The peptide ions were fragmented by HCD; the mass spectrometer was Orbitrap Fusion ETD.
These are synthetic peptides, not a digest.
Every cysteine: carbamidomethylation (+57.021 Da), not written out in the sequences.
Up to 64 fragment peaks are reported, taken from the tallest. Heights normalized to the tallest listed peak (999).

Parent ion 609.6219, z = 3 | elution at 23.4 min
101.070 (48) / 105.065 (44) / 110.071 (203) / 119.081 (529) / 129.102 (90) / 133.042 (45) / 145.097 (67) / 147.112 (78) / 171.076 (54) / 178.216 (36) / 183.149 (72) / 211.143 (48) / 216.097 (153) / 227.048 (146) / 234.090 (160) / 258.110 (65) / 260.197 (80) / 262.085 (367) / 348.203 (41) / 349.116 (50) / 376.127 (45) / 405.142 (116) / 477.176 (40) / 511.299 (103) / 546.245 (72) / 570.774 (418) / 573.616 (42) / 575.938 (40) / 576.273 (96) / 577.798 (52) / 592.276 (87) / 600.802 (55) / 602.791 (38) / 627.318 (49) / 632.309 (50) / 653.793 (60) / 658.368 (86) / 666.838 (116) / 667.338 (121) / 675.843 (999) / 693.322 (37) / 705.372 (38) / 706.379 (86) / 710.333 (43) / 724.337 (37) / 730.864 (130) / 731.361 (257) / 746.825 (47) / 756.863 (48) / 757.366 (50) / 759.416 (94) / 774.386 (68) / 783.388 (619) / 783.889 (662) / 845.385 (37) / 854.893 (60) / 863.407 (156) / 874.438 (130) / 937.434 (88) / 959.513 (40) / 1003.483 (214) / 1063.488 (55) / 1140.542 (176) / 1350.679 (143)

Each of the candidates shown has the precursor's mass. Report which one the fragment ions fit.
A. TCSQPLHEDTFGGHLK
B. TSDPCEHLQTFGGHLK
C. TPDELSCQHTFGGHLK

A, that is, TCSQPLHEDTFGGHLK.

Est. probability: 99%
Interpreted peaks:
y1 +K	147.112
y2 +L	260.197
y5 +GGH	511.299
y6 +F	658.368
y7 +T	759.416
y8 +D	874.438
y9 +E	1003.483
y10 +H	1140.542
y10(2+)	570.774
y11(2+) +L	627.318
y12 +P	1350.679
y12(2+)	675.843
y14(2+) +SQ	783.388
y15(2+) +C	863.407
y15(3+)	575.938
b2 +TC	262.085
b3 +S	349.116
b4 +Q	477.176
y1-H2O	129.102
y12-H2O(2+)	666.838
y13-H2O(2+)	730.864
y13-NH3(2+)	731.361
y14-H2O(2+)	774.386
y15-NH3(2+)	854.893
a2	234.090
internal PL-CO	183.149
internal PL	211.143
internal SQ	216.097
internal PLH	348.203
internal CSQ	376.127
internal PLHED	592.276
internal PLHEDT	693.322
immonium Q	101.070
immonium H	110.071
immonium C(cam)	133.042
y12-H2O(2+) isotope	667.338
y14(2+) isotope	783.889